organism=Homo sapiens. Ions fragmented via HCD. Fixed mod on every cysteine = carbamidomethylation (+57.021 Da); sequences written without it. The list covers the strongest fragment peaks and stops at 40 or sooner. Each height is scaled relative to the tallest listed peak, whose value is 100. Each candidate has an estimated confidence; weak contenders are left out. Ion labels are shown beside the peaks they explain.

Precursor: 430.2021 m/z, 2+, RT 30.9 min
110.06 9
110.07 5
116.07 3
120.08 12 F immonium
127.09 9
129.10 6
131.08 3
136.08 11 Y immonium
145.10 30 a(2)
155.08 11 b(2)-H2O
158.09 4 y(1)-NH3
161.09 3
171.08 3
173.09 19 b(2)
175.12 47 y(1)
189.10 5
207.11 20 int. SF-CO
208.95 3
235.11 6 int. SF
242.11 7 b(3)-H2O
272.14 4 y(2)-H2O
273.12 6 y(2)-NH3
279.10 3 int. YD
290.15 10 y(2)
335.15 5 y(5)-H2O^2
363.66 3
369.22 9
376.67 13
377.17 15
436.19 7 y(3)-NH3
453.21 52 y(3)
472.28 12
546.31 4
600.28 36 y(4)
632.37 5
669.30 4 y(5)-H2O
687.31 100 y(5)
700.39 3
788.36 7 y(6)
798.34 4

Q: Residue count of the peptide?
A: Residues: 7.

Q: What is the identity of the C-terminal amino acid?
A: It is arginine (R).

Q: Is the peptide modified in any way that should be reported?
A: No reportable modification.

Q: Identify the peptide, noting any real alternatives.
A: ATSFYDR, 0.99